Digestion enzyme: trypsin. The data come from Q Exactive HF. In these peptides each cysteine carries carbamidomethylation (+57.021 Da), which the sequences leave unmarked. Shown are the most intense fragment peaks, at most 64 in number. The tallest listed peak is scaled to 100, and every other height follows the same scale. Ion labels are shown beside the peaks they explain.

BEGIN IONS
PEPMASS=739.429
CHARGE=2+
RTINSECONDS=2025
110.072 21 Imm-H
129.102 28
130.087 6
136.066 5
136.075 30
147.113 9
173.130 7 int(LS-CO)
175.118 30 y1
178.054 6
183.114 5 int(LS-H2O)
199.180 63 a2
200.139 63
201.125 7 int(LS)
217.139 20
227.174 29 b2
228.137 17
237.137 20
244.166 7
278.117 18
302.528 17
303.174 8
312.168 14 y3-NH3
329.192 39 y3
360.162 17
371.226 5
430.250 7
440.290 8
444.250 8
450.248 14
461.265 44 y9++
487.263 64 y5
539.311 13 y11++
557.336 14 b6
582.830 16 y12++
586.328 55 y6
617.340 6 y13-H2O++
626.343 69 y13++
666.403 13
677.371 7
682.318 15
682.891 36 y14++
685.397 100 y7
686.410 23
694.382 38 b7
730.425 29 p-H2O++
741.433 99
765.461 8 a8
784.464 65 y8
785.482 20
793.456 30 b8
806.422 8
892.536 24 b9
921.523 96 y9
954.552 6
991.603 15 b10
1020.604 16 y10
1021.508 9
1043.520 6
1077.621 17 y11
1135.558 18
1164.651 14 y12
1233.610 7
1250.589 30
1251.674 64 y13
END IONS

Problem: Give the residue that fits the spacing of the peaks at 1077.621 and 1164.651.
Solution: Gap of 87.030 observed, consistent with residue mass 87.032 for serine (S).

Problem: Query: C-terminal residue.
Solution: R, that is, arginine.

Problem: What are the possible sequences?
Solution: ILSSGVHVVVGTPGR 0.99

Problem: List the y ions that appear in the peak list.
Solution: y1, y3, y5, y6, y7, y8, y9, y10, y11, y12, y13 and y14.

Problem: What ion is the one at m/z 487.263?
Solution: Ion y5 is the peak at m/z 487.263: the last 5 residues (GTPGR), charge 1+.

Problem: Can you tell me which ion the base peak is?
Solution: The ion at m/z 685.397 is y7, corresponding to the last 7 residues (VVGTPGR), charge 1+.

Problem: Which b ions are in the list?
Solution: b2, b6, b7, b8, b9 and b10.